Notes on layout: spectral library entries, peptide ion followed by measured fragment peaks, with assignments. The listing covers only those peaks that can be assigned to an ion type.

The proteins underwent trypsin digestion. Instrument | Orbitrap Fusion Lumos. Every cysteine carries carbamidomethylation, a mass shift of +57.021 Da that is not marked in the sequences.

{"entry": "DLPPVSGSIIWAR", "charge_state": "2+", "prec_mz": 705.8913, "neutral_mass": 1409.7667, "mz": [159.091,169.133,175.118,183.148,187.107,195.112,197.128,199.180,201.123,211.144,227.176,229.118,284.159,294.181,543.308,582.828,591.836,802.456,889.490,988.558,1085.610,1182.655], "height": [8,17,9,2,3,3,13,5,17,3,3,5,3,7,18,2,100,11,34,13,42,8], "ann": ["imm W","int(PV-CO)","y1","int(LP-CO)","int(VS)","int(PP)","int(PV)","int(II-CO)","a2","int(LP)","int(II)","b2","int(PVS)","int(PPV)","y10^2+","y11-H2O^2+","y11^2+","y7","y8","y9","y10","y11"]}
Confidence: secure, 99%

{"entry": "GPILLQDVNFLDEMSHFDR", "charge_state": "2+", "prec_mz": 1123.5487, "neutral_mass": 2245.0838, "mz": [175.118,268.166,290.145,343.160,357.179,437.211,470.259,574.271,661.306,792.347,921.389,1036.414,1149.493,1296.565], "height": [63,20,16,18,17,24,13,23,27,38,100,66,62,84], "ann": ["y1","b3","y2","int(QDV)","int(LQD)","y3","int(LLQD)","y4","y5","y6","y7","y8","y9","y10"]}
Confidence: secure, 99%

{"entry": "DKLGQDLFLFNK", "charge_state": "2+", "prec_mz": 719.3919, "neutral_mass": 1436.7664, "mz": [129.102,130.086,147.112,171.113,201.123,226.118,227.102,229.118,244.129,261.156,339.203,357.213,376.187,397.207,408.225,489.271,521.309,629.328,657.326,668.371,896.485,917.470,1030.551,1064.548,1081.564,1176.643,1177.632,1194.648], "height": [100,19,35,8,31,49,11,12,34,37,21,15,11,11,23,8,13,8,10,11,7,14,8,8,40,10,13,36], "ann": ["y1-H2O","y1-NH3","y1","int(LG)","int(DL-CO)","b2-H2O","b2-NH3","int(DL)","b2","y2","b3-H2O","b3","int(DLF)","b4-NH3","y3","int(DLFL)","y4","a6","b6","y5","y7","b8","b9","y9-NH3","y9","y10-H2O","b10","y10"]}
Confidence: secure, 99%